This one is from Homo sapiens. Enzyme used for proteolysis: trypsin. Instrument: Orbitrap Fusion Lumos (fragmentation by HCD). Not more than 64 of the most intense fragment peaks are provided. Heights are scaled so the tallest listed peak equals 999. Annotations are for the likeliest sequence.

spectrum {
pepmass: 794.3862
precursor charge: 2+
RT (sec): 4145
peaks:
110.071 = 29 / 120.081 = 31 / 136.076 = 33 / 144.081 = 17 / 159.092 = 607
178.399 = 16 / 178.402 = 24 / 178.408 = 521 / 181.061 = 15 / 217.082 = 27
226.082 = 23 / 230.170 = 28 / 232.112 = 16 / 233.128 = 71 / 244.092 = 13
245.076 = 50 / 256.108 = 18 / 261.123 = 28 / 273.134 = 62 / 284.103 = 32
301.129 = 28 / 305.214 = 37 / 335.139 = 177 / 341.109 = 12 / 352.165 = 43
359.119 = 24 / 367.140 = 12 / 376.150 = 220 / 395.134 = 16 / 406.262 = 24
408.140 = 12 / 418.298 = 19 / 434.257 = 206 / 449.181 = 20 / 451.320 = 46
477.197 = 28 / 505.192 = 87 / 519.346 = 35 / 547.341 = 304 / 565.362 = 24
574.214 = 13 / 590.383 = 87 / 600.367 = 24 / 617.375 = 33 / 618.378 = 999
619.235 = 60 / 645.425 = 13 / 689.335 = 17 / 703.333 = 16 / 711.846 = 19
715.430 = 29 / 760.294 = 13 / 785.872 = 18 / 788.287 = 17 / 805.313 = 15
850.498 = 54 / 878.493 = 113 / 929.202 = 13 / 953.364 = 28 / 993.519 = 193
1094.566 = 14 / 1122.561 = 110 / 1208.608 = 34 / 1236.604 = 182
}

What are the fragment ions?
352.165  y2 +WF
434.257  b1 +(tmtpro)-E
547.341  b2 +L
618.378  b3 +A
715.430  b4 +P
878.493  b5 +Y
993.519  b6 +D
1122.561  b7 +E
1236.604  b8 +N
449.181  y3-NH3
953.364  y7-NH3
600.367  b3-H2O
406.262  a1
519.346  a2
590.383  a3
850.498  a5
1094.566  a7
1208.608  a8
785.872  p-NH3++
217.082  DE-CO internal
226.082  EN-H2O internal
233.128  PY-CO internal
244.092  EN internal
245.076  DE internal
261.123  PY internal
273.134  NW-CO internal
301.129  NW internal
341.109  DEN-H2O internal
359.119  DEN internal
376.150  PYD internal
408.140  YDE internal
505.192  PYDE internal
619.235  PYDEN internal
805.313  PYDENW internal
120.081  imm. F
136.076  imm. Y
159.092  imm. W
305.214  cleaved tag

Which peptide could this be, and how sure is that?
  (tmtpro)-ELAPYDENWF - very strong

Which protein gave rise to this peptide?
Small ribosomal subunit protein eS19 (RPS19, P39019), residues 44 to 53.

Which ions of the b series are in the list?
b1, b2, b3, b4, b5, b6, b7 and b8.

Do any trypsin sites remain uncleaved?
None.

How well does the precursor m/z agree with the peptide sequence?
That is an error of +0.1 ppm, since the calculated m/z is 794.3862.